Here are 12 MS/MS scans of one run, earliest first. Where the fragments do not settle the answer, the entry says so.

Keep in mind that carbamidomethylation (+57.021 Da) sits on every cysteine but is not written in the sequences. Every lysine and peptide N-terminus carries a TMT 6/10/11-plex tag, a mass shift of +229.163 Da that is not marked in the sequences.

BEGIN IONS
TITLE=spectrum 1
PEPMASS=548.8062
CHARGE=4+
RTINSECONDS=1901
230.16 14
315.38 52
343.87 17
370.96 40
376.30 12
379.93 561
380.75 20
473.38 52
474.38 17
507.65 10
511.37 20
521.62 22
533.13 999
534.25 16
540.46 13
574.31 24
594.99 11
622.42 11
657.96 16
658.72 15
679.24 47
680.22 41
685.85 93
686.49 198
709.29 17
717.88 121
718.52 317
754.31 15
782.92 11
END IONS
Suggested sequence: VKPEEM(+15.99)MDERPK [good, 85%] or VKPEEMM(+15.99)DERPK [speculative, 15%]
Modifications: oxidation on M6; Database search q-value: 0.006
Marked peaks under the best match: 473.38 y2; 315.38 y3(2+); 379.93 y4(2+); 686.49 b2; 521.62 b5(2+); 717.88 b8(2+); 574.31 b10(3+); 474.38 y2 isotope

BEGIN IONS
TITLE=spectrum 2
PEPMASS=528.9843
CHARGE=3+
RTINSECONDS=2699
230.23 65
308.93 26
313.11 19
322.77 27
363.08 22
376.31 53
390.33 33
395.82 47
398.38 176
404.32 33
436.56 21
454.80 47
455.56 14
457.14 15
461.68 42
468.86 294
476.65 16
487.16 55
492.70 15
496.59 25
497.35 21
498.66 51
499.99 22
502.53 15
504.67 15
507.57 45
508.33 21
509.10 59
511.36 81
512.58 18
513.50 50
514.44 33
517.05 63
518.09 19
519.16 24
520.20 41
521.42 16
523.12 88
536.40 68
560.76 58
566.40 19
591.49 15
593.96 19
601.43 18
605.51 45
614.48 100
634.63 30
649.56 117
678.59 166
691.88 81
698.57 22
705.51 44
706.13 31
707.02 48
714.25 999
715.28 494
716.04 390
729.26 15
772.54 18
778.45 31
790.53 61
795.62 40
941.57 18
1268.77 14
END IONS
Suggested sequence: GKYEICK [firm, 99%]
Modifications: only the fixed ones; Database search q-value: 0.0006
Marked peaks: 376.31 y1; 536.40 y2; 649.56 y3; 778.45 y4; 941.57 y5; 322.77 b2(2+); 404.32 b3(2+); 468.86 b4(2+); 605.51 b6(2+); 790.53 b3-NH3; 523.12 precursor-H2O(3+)

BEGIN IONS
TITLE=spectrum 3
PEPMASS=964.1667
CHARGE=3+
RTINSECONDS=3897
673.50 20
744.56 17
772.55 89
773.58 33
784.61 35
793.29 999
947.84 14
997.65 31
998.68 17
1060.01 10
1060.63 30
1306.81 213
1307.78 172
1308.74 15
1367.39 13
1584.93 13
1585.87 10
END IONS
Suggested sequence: AVESGVPQPPDPPVQRDEEEEK [tentative, 60%]
Marked peaks: 1584.93 y11; 793.29 y11(2+); 673.50 b5; 772.55 b6; 997.65 b8; 1306.81 b11; 773.58 b6 isotope; 998.68 b8 isotope; 1307.78 b11 isotope; 1585.87 y11 isotope

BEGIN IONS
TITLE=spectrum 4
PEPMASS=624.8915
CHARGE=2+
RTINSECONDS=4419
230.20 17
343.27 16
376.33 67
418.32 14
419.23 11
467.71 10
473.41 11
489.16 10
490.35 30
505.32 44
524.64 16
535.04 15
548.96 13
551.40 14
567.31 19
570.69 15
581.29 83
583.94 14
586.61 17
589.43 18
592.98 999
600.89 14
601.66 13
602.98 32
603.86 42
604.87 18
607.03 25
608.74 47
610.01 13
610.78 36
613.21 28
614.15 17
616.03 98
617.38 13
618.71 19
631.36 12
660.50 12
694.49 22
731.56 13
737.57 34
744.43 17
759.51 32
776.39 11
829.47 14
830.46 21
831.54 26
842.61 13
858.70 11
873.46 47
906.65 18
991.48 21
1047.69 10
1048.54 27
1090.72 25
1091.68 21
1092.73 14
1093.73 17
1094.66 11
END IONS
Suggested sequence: LM(+15.99)GIVNK [good, 85%] or LM(+15.99)VNLGK [speculative, 5%]
Modifications: oxidation on M2; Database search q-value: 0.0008
Marked peaks under the best match: 376.33 y1; 873.46 b6; 616.03 precursor-H2O(2+)

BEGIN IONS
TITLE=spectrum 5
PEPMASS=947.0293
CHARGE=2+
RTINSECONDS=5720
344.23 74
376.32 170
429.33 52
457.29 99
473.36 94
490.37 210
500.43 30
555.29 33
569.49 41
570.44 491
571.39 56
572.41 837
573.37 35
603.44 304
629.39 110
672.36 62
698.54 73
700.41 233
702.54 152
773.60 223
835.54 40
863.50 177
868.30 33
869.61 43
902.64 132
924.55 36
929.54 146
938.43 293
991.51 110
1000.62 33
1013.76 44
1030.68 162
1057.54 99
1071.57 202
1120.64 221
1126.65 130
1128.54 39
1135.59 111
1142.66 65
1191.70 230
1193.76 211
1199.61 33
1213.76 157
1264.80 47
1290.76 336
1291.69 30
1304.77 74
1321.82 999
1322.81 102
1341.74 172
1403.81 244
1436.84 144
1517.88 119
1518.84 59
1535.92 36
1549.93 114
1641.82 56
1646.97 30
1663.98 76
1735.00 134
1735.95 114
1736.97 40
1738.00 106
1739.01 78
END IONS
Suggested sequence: NLDGAYQEAVINK [firm, 99%]
Modifications: only the fixed ones; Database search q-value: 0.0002
Marked peaks: 376.32 y1; 490.37 y2; 603.44 y3; 702.54 y4; 773.60 y5; 902.64 y6; 1030.68 y7; 1193.76 y8; 1264.80 y9; 1321.82 y10; 1436.84 y11; 1549.93 y12; 344.23 b1; 457.29 b2; 572.41 b3; 629.39 b4; 700.41 b5; 863.50 b6; 991.51 b7; 1120.64 b8; 1191.70 b9; 1290.76 b10; 1403.81 b11; 1517.88 b12; 473.36 y2-NH3; 1013.76 y7-NH3; 1304.77 y10-NH3; 555.29 b3-NH3; 429.33 a2; 672.36 a5; 835.54 a6; 938.43 precursor-H2O(2+); 573.37 b3 isotope; 1291.69 b10 isotope; 1322.81 y10 isotope; 1518.84 b12 isotope

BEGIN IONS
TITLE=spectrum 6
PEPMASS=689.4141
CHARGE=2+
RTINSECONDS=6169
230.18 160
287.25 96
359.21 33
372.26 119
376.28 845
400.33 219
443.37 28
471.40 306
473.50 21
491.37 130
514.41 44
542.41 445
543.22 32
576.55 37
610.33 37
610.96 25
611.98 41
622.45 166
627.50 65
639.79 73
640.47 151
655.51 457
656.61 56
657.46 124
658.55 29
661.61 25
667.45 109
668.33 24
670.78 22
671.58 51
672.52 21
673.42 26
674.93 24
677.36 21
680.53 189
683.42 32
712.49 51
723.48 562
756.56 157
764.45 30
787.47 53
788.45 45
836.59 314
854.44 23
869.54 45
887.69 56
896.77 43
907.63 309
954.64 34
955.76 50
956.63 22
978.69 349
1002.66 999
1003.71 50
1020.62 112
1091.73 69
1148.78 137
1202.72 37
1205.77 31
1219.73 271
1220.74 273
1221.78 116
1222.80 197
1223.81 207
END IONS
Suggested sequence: GLAAITMDK [firm, 99%]
Modifications: only the fixed ones; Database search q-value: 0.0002
Marked peaks: 376.28 y1; 491.37 y2; 622.45 y3; 723.48 y4; 836.59 y5; 907.63 y6; 978.69 y7; 1091.73 y8; 287.25 b1; 400.33 b2; 471.40 b3; 542.41 b4; 655.51 b5; 756.56 b6; 887.69 b7; 1002.66 b8; 869.54 b7-H2O; 372.26 a2; 443.37 a3; 514.41 a4; 627.50 a5; 680.53 precursor-H2O(2+); 543.22 b4 isotope; 656.61 b5 isotope; 1003.71 b8 isotope

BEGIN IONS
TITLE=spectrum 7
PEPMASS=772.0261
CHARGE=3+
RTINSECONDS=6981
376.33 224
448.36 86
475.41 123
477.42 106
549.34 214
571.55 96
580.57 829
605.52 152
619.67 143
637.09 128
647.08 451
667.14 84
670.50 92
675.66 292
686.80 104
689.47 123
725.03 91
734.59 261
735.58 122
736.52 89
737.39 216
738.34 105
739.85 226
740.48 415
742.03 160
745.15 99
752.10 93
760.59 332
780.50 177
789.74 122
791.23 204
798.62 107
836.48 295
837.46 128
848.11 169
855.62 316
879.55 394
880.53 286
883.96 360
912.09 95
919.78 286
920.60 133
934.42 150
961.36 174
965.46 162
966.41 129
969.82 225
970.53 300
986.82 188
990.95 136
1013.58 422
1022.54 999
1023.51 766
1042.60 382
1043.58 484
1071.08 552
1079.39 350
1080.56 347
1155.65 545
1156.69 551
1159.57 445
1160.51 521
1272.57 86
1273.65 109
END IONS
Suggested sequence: FGDACVYLHGEVCEICR [firm, 99%]
Modifications: only the fixed ones; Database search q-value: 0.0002
Marked peaks: 448.36 y3; 737.39 y5; 836.48 y6; 965.46 y7; 1022.54 y8; 1159.57 y9; 580.57 y9(2+); 1272.57 y10; 637.09 y10(2+); 848.11 y13(2+); 969.82 y16(2+); 549.34 b3; 879.55 b6; 1042.60 b7; 1155.65 b8; 647.08 b9(2+); 675.66 b10(2+); 739.85 b11(2+); 789.74 b12(2+); 780.50 b5 or b12-H2O(2+); 738.34 y5 isotope; 837.46 y6 isotope; 880.53 b6 isotope; 1023.51 y8 isotope

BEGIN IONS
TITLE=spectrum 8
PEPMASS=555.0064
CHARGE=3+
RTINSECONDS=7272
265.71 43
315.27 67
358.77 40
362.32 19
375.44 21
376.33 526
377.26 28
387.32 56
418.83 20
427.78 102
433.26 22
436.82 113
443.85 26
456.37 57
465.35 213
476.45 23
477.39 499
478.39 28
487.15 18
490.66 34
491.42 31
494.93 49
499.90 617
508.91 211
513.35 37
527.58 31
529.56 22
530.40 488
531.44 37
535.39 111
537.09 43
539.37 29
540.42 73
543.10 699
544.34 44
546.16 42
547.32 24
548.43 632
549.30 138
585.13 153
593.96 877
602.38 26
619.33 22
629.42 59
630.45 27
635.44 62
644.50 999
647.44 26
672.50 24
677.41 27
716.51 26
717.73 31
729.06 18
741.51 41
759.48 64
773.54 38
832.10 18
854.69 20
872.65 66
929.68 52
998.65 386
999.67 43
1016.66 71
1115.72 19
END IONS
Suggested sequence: LIESSLGSVATK [firm, 99%]
Modifications: only the fixed ones; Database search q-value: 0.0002
Marked peaks: 376.33 y1; 477.39 y2; 548.43 y3; 647.44 y4; 456.37 b2; 672.50 b4; 759.48 b5; 872.65 b6; 436.82 b6(2+); 929.68 b7; 465.35 b7(2+); 1016.66 b8; 508.91 b8(2+); 1115.72 b9; 593.96 b10(2+); 644.50 b11(2+); 530.40 y3-H2O; 629.42 y4-H2O; 716.51 y5-H2O; 773.54 y6-H2O; 741.51 b5-H2O; 427.78 b6-H2O(2+); 998.65 b8-H2O; 499.90 b8-H2O(2+); 585.13 b10-H2O(2+); 315.27 a1; 377.26 y1 isotope; 478.39 y2 isotope; 531.44 y3-H2O isotope; 549.30 y3 isotope; 999.67 b8-H2O isotope

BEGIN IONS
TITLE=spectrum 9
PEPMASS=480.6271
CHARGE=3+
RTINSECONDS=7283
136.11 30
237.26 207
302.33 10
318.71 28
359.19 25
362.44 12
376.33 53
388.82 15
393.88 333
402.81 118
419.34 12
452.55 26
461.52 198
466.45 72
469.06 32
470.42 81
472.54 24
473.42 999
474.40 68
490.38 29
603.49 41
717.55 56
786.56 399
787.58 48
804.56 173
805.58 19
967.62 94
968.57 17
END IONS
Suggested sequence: FIINSYPK [firm, 99%]
Modifications: only the fixed ones; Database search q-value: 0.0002
Marked peaks: 376.33 y1; 473.42 y2; 237.26 y2(2+); 318.71 y3(2+); 490.38 b2; 603.49 b3; 717.55 b4; 804.56 b5; 402.81 b5(2+); 967.62 b6; 786.56 b5-H2O; 393.88 b5-H2O(2+); 136.11 imm. Y; 474.40 y2 isotope; 787.58 b5-H2O isotope; 805.58 b5 isotope; 968.57 b6 isotope

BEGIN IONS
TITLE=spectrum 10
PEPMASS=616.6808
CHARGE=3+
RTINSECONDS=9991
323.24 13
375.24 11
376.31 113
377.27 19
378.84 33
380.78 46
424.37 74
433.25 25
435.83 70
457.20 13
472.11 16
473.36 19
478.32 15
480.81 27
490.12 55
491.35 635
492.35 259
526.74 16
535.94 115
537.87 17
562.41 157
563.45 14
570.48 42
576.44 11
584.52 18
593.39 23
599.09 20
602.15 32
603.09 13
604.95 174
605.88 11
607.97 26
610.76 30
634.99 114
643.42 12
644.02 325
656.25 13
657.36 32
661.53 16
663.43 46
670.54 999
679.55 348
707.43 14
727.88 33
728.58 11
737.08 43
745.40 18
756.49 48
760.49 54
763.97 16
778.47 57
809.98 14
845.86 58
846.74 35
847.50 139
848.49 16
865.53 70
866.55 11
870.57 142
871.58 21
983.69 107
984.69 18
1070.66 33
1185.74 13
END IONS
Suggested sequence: LNIWNISDTADK [firm, 99%]
Modifications: only the fixed ones; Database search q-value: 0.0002
Marked peaks: 376.31 y1; 491.35 y2; 562.41 y3; 663.43 y4; 778.47 y5; 865.53 y6; 433.25 y6(2+); 490.12 y7(2+); 570.48 b3; 756.49 b4; 870.57 b5; 983.69 b6; 1070.66 b7; 535.94 b7(2+); 1185.74 b8; 593.39 b8(2+); 644.02 b9(2+); 679.55 b10(2+); 737.08 b11(2+); 760.49 y5-H2O; 847.50 y6-H2O; 424.37 y6-H2O(2+); 480.81 y7-H2O(2+); 634.99 b9-H2O(2+); 670.54 b10-H2O(2+); 727.88 b11-H2O(2+); 610.76 precursor-H2O(3+); 377.27 y1 isotope; 563.45 y3 isotope; 848.49 y6-H2O isotope; 866.55 y6 isotope; 871.58 b5 isotope; 984.69 b6 isotope

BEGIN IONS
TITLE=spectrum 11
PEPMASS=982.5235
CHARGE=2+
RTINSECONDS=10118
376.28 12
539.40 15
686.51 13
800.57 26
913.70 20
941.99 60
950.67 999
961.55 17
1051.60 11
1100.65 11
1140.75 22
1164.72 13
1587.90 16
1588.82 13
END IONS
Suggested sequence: M(+15.99)SCTVNLLNFYK [good, 90%]
Modifications: oxidation on M1; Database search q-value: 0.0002
Marked peaks: 376.28 y1; 539.40 y2; 686.51 y3; 800.57 y4; 913.70 y5; 1140.75 y7; 1587.90 y11; 1051.60 b7; 1164.72 b8; 1588.82 b11

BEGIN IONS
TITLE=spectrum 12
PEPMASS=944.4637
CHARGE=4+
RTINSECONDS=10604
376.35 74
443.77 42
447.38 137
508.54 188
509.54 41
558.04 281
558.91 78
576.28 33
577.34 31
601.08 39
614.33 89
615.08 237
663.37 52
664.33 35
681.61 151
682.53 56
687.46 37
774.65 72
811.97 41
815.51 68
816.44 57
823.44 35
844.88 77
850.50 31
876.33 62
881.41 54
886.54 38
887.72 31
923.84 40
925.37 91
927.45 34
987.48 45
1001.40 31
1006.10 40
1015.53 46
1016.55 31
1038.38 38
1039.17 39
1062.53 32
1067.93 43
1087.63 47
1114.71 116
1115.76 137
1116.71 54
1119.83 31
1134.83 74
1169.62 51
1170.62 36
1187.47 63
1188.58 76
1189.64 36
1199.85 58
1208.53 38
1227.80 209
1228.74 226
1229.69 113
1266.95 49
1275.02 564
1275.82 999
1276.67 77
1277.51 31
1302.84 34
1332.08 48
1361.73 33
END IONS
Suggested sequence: QESLQAEVIPDPM(+15.99)EGEQTWPTEEELSEAK [good, 90%]
Modifications: oxidation on M13; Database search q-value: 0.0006
Marked peaks: 376.35 y1; 447.38 y2; 663.37 y4; 1361.73 y10; 681.61 y10(2+); 1275.02 y20(2+); 687.46 b4; 815.51 b5; 886.54 b6; 1015.53 b7; 508.54 b7(2+); 558.04 b8(2+); 1227.80 b9; 614.33 b9(2+); 1114.71 b8 or b18(2+)

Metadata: Species: Homo sapiens. The sample: run type: fraction series; strain: Jurkat; material: cells; health: T-cell acute lymphoblastic leukemia cell line; time: 4 hours; tmt channels: vehicle (DMSO) x3, ALV1 1 µM, ALV2 1 µM; fraction: 16. Digested with trypsin. Tandem mass spectra were obtained on Orbitrap Fusion Lumos by means of CID fragmentation. Fragment m/z values are accurate only to about 0.5.